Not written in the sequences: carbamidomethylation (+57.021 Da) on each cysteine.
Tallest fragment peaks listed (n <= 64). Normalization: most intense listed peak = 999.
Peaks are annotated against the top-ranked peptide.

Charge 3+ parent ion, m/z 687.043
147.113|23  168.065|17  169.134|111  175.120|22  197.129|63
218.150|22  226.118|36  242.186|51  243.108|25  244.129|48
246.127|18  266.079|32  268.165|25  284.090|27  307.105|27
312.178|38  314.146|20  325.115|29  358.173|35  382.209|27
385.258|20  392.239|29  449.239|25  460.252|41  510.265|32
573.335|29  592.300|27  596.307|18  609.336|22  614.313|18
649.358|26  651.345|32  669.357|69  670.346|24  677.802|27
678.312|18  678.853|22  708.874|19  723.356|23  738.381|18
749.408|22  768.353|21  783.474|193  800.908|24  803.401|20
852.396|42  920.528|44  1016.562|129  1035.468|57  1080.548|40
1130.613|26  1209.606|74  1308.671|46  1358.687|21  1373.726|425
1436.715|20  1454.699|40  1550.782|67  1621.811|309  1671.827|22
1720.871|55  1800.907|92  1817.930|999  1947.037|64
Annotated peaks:
147.113,y1 +K
218.150,y2 +A
460.252,y4 +NQ
573.335,y5 +L
783.474,y7 +PL
392.239,y7^2+
920.528,y8 +H
1209.606,y10 +EC
1308.671,y11 +V
1550.782,y13 +NQ
1621.811,y14 +A
1720.871,y15 +V
1817.930,y16 +P
242.186,b2 +IK
596.307,y10-H2O^2+
1800.907,y16-NH3
169.134,internal PV-CO
197.129,internal PV
243.108,internal NQ
268.165,internal PVA
314.146,internal ANQ
382.209,internal PVAN
510.265,internal PVANQ
609.336,internal PVANQV
Call: IKPVANQVECHPLLNQAK (very high, 99%)
Mods: only the fixed ones
Molecular formula: C90H151N27O26S
Calculated mass: 2058.1044 Da
Observed mass: 2058.107 Da
Stretches of unproven order: I1-K2, N6-Q7, E9-C10, P12-L13, N15-Q16

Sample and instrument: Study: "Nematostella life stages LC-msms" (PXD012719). Sample source (organism): Nematostella vectensis. The enzyme used for digestion was trypsin. Spectra were acquired on Q Exactive. Fragments with a clear isotope pattern were recalculated as singly charged ions.